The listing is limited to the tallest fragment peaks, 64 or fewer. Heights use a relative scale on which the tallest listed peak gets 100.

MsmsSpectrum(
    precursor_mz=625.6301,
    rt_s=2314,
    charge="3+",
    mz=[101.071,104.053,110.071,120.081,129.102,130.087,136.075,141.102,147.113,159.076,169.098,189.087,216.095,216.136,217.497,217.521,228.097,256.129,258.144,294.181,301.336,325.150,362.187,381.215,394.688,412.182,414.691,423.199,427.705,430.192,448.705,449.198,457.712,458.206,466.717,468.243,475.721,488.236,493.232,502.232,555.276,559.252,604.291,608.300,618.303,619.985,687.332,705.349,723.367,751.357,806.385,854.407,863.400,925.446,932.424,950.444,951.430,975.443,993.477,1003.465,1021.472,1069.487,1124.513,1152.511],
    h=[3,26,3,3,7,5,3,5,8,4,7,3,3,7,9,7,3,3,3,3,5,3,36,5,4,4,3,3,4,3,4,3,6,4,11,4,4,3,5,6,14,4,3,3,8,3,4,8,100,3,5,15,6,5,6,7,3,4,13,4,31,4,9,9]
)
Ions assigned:
- y1+ +K, 147.11
- y2+ +F, 294.18
- y3+ +S, 381.22
- y4+ +S, 468.24
- y5+ +S, 555.28
- y7+ +PA, 723.37
- y7++, 362.19
- y8+ +M, 854.41
- y8++, 427.71
- y9+ +A, 925.45
- y11+ +GS, 1069.49
- b5+, 618.30
- b7+ +ST, 806.39
- b8+ +G, 863.40
- b9+ +S, 950.44
- b9++, 475.72
- b10+ +A, 1021.47
- b11+ +M, 1152.51
- y1-H2O+, 129.10
- y1-NH3+, 130.09
- y6-H2O+, 608.30
- y7-H2O+, 705.35
- b6-H2O+, 687.33
- b7-H2O++, 394.69
- b8-H2O++, 423.20
- b9-H2O+, 932.42
- b9-H2O++, 466.72
- b10-H2O+, 1003.47
- b10-H2O++, 502.23
- a10+, 993.48
- a11+, 1124.51
- int PA-CO, 141.10
- int TG, 159.08
- int PA, 169.10
- int ST, 189.09
- int PAS, 256.13
- int PASSS, 430.19
- Q immonium, 101.07
- M immonium, 104.05
- F immonium, 120.08
Leading candidate: TTRMQSTGSAMPASSSFK (confidence 99%)
Modified residues: none | Calculated mass: 1873.8662 Da | Mass error: +1.2 ppm | Share of listed intensity explained: 81% | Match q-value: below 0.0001 | Taxon: Mus musculus | Order taken from the database: T1-Q5, S6-T7, P12-A13

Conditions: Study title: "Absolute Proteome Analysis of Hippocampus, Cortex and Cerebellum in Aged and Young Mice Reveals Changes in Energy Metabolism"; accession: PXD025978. Taxonomy: Mus musculus. Recorded for this sample: strain: C57BL/10J; extract: SDS lysate, MED FASP LysC and trypsin digest. Proteins were cut into peptides with trypsin. Acquisition: HCD on Q Exactive HF.